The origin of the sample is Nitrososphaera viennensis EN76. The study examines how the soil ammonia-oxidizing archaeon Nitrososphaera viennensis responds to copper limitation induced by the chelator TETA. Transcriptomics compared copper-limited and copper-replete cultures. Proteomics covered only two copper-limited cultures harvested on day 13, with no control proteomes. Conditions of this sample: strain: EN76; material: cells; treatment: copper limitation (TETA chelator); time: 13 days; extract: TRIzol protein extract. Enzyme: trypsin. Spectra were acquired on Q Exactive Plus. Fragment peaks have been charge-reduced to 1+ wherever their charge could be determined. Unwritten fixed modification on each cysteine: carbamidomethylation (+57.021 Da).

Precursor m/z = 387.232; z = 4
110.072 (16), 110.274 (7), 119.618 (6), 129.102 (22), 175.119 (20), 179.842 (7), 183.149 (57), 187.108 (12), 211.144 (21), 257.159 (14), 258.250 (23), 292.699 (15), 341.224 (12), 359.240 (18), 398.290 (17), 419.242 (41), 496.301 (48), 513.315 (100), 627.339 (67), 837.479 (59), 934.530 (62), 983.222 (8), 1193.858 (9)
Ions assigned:
513.315 b4
627.339 y5
934.530 y8
837.479 y7
183.149 int(PI-CO)
496.301 y4
419.242 y7++
211.144 int(PI)
175.119 y1
359.240 y3
398.290 b3
110.072 Imm-H
257.159 b4++
Matches:
* RLKDVPPIMHALR [0.99]
Modifications: none; Theoretical neutral mass: 1544.8973 Da; Cleavages seen: 8 of 12; Source protein: protein-synthesizing GTPase (eif2g, A0A060HNT1); Protein's organism: Nitrososphaera viennensis; Residues whose order the peaks leave open: R1-K3, P7-I8, A11-L12